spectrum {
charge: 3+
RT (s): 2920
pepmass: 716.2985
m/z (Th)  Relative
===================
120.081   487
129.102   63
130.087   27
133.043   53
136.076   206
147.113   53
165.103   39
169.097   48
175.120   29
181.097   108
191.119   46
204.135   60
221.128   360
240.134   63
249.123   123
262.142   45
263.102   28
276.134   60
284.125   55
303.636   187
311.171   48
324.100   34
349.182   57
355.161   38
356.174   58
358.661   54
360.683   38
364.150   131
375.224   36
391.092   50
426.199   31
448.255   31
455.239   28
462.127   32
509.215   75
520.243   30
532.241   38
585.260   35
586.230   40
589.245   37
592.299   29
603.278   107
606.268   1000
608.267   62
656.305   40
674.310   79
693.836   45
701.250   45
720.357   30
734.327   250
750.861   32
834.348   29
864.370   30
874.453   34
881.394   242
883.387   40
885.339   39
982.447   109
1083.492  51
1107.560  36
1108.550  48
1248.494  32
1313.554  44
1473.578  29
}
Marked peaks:
120.081 → Imm-F
133.043 → Imm-C(cam)
169.097 → int. PA
175.120 → y1
221.128 → a2
240.134 → int. PAA
249.123 → b2
263.102 → int. FD
276.134 → int. FQ
284.125 → int. DPA
303.636 → y5++
311.171 → int. PAAA
349.182 → y3
355.161 → int. DPAA
358.661 → y6-H2O++
364.150 → b3
391.092 → int. C(cam)DD
462.127 → int. AC(cam)DD
509.215 → y4
532.241 → b5
586.230 → int. PAAAC(cam)D
589.245 → y5-NH3
603.278 → b6
606.268 → y5
656.305 → b7-H2O
674.310 → b7
734.327 → y6
834.348 → b8
864.370 → y7-NH3
881.394 → y7
982.447 → y8
1083.492 → y9
1248.494 → b12-H2O
1313.554 → y11
1473.578 → y12
Peptide candidates: {"TFDPAAAC(cam)DDTTFQPC(cam)SSR": "almost certain, 99%"}
Modified residues: carbamidomethylation on C8 and carbamidomethylation on C16 | Molecular formula: C88H131N25O34S2 | Calculated monoisotopic mass: 2145.8732 Da | Mass error: +0.2 ppm | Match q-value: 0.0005 | Source protein: glucan 1,4-alpha-glucosidase (AO090003000321, Q2ULP9) | Protein positions: 282-300 | Taxon: Aspergillus oryzae | Precursor neutral mass: 2145.874 Da | Termini: one end was not made by the enzyme | Order taken from the database: T1-F2, P4-A5

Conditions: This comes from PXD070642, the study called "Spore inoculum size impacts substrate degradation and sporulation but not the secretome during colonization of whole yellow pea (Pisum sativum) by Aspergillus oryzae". Species in the dataset: Lathyrus oleraceus and Aspergillus oryzae RIB40. Enzyme used for proteolysis: trypsin. The spectra were recorded on Orbitrap Exploris 480.